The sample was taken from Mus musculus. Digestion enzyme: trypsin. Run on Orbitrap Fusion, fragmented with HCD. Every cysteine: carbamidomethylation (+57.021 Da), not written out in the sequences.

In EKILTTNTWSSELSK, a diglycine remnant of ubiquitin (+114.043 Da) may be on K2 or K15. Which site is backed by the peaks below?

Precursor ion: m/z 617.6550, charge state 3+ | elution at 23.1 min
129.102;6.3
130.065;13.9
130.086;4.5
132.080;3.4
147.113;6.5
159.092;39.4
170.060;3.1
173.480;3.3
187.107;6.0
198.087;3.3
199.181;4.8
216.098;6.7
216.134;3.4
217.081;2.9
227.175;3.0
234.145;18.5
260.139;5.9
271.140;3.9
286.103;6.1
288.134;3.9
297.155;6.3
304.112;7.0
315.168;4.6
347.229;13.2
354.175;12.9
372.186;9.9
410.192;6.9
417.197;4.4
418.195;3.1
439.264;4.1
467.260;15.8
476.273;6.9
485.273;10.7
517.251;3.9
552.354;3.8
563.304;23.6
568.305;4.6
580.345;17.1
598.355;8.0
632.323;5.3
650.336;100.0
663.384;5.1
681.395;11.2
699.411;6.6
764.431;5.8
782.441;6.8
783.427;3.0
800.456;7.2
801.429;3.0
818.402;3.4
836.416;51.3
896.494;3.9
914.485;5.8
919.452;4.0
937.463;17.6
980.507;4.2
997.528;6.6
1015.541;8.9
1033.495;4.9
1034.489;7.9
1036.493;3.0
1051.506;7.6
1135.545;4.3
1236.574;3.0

Site assignment: K2 (EK[GG]ILTTNTWSSELSK). Supporting ion data: y5 at 563.304, y6 at 650.336 and y7 at 836.416. Fit: K2, not K15.

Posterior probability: 0.99
Fragment assignments: y1 at 147.11, y2 at 234.15, y3 at 347.23, y4 at 476.27, y5 at 563.30, y6 at 650.34, y7 at 836.42, y8 at 937.46, y9 at 1051.51, b2 at 372.19, b3 at 485.27, b4 at 598.36, b6 at 800.46, b8 at 1015.54, y1-H2O at 129.10, y1-NH3 at 130.09, y2-H2O at 216.13, y6-H2O at 632.32, y7-H2O at 818.40, y8-H2O at 919.45, y9-H2O at 1033.50, y9-NH3 at 1034.49, y9-H2O 2+ at 517.25, y11-NH3 at 1236.57, b2-H2O at 354.18, b3-H2O at 467.26, b4-H2O at 580.35, b5-H2O at 681.40, b6-H2O at 782.44, b6-NH3 at 783.43, b8-H2O at 997.53, int. TN-H2O at 198.09, int. IL-CO at 199.18, int. TN at 216.10, int. SE at 217.08, int. IL at 227.18, int. TW-CO at 260.14, int. SSE-H2O at 286.10, int. TW at 288.13, int. SSE at 304.11, int. SSEL at 417.20, int. TTNT at 418.20, imm(W) at 159.09